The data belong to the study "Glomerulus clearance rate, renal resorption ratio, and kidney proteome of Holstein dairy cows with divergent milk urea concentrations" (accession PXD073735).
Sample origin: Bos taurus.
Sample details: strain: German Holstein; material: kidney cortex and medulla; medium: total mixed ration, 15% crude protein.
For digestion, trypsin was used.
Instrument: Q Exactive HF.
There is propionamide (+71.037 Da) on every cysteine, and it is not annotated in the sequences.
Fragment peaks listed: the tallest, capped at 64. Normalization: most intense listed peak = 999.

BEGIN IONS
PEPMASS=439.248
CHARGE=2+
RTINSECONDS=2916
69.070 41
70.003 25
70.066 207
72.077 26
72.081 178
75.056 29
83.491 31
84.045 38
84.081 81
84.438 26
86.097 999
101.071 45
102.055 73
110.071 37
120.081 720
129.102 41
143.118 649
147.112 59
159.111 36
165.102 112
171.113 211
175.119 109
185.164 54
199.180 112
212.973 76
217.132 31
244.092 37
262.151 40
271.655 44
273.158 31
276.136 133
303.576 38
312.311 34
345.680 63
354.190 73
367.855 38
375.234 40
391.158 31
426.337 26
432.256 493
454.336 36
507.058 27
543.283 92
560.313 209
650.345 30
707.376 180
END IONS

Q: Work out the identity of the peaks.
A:
y1 +R 175.119
y2 +S 262.151
y3 +L 375.234
y4 +G 432.256
y5 +Q 560.313
y6 +F 707.376
y6++ 354.190
b2 +GL 171.113
y5-NH3 543.283
y5-H2O++ 271.655
y6-NH3++ 345.680
a2 143.118
internal FQ 276.136
Imm-Q-NH3 84.045
Imm-L/I 86.097
Imm-Q 101.071
Imm-F 120.081

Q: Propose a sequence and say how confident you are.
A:
* GLFQGLSR (99%)

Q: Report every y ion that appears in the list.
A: y1, y2, y3, y4, y5 and y6.

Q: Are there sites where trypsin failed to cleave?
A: Missed cleavages: none.

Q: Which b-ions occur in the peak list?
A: b2.

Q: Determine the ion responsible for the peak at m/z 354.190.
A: m/z 354.190 is assigned as y6++, that is, the last 6 residues (FQGLSR), charge 2+.